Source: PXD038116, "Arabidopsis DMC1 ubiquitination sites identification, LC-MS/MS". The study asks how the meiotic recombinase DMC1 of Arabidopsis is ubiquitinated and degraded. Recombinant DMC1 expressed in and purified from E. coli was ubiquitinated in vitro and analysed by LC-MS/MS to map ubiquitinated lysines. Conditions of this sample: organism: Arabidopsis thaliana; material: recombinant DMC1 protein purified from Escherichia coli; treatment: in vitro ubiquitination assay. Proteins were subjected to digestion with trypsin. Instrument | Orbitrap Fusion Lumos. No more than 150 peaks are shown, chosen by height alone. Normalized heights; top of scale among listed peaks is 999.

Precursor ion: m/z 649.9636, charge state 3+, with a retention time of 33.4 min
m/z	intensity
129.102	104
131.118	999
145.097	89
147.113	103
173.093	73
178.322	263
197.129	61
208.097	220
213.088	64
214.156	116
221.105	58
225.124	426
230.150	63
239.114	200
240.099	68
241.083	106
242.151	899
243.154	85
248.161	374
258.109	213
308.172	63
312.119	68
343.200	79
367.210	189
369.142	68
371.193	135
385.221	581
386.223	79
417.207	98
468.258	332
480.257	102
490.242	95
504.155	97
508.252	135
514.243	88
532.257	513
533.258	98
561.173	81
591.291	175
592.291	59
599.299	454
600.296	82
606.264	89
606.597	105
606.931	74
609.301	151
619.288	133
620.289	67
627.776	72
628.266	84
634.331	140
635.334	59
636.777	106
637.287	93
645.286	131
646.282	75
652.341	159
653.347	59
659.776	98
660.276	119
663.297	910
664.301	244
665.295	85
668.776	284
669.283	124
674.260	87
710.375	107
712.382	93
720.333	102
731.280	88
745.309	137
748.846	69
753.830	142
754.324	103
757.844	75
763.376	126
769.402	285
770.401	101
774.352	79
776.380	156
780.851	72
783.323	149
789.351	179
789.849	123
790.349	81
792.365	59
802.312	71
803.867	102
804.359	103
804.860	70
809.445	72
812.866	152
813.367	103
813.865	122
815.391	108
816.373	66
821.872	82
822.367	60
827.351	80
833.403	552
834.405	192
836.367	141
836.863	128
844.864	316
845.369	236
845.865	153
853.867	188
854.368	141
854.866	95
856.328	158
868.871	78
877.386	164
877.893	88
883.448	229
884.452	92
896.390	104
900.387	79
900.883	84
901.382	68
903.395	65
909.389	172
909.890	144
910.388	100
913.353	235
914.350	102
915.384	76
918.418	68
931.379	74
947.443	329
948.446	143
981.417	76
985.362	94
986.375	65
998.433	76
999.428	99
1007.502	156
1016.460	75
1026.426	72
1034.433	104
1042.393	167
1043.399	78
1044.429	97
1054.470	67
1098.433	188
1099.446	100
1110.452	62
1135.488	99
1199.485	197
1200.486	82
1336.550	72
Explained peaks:
- y1 +K, 147.113
- y2 +T, 248.161
- y3 +H, 385.221
- y4 +M(+15.99), 532.257
- y5 +M, 663.297
- y6 +L, 776.380
- y7 +G, 833.403
- y7²⁺, 417.207
- y8 +N, 947.443
- y9 +C(+47.98), 1098.433
- y10 +T, 1199.485
- y11 +H, 1336.550
- y11²⁺, 668.776
- y13²⁺ +GI, 753.830
- y14²⁺ +A, 789.351
- y15²⁺ +E, 853.867
- b2 +LQ, 242.151
- b3 +E, 371.193
- y1-H2O, 129.102
- y2-H2O, 230.150
- y3-H2O, 367.210
- y4-CH4SO, 468.258
- y4-H2O, 514.243
- y5-CH4SO, 599.299
- y5-H2O, 645.286
- y6-CH4SO, 712.382
- y7-CH4SO, 769.402
- y7-H2O, 815.391
- y7-NH3, 816.373
- y8-CH4SO, 883.448
- y10-CH4SO, 1135.488
- y11-CH4SO²⁺, 636.777
- y11-H2O²⁺, 659.776
- y15-CH4SO²⁺, 821.872
- y15-H2O²⁺, 844.864
- y16-NH3²⁺, 909.389
- b2-NH3, 225.124
- a2, 214.156
- a3, 343.200
- internal HT-H2O, 221.105
- internal HT, 239.114
- internal QE-H2O, 240.099
- internal QE, 258.109
- internal GIH, 308.172
- internal HTC(+47.98)N, 504.155
- b2 iso1, 243.154
- y3 iso1, 386.223
- y4 iso1, 533.258
- y5-CH4SO iso1, 600.296
- y11-H2O²⁺ iso1, 660.276
- y5 iso1, 664.301
- y11²⁺ iso1, 669.283
- y7-CH4SO iso1, 770.401
- y14²⁺ iso1, 789.849
- y14²⁺ iso2, 790.349
- y15-CH4SO²⁺ iso1, 822.367
- y7 iso1, 834.405
- y15-H2O²⁺ iso1, 845.369
- y15-H2O²⁺ iso2, 845.865
- y15²⁺ iso1, 854.368
- y15²⁺ iso2, 854.866
- y8-CH4SO iso1, 884.452
- y16-NH3²⁺ iso1, 909.890
- y16-NH3²⁺ iso2, 910.388
- y8 iso1, 948.446
- y9 iso1, 1099.446
- y10 iso1, 1200.486
Putative IDs: {"LQEAGIHTC(+47.98)NGLMM(+15.99)HTK": 0.90}
Elemental formula: C78H130N24O28S3
Error: +2.1 ppm
Bond coverage: 14 of 16
Precursor neutral mass: 1946.869 Da
Stretches of unproven order: L1-Q2, G5-I6